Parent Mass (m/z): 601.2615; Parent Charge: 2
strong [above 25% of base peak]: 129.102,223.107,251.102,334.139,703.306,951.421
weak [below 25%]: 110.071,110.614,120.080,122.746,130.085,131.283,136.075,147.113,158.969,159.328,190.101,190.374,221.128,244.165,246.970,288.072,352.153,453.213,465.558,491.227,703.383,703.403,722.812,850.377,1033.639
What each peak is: immonium F (120.08) | y1-H2O (129.10) | y1-NH3 (130.09) | immonium Y (136.08) | y1 (147.11) | a2 (223.11) | y2 (244.17) | b2 (251.10) | b3-H2O (334.14) | b3 (352.15) | y4 (491.23) | y6 (703.31) | y7 (850.38) | y8 (951.42)
Best hit: SYTFPDSC(+57.02)PK - 0.99
Mods: carbamidomethylation on C8
Elemental formula: C53H76N12O18S
Calculated mass: 1200.5121 Da
Precursor error: -3.1 ppm
Explained intensity: 76%
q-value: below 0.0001
From protein: Chloramphenicol acetyltransferase (Fjoh_0863, A5FLL8)
Residues: 155-164
Protein's organism: Flavobacterium johnsoniae
Precursor neutral mass: 1200.508 Da
Order not fixed by the main ion series: S1-Y2, P5-D6, S7-C8

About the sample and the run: The sample analysed here came from Flavobacterium johnsoniae UW101. Sample details: strain: UW101; extract: SDS-PAGE gel bands, trypsin digest. The proteins underwent trypsin digestion. The measurements were made on Orbitrap Fusion Lumos.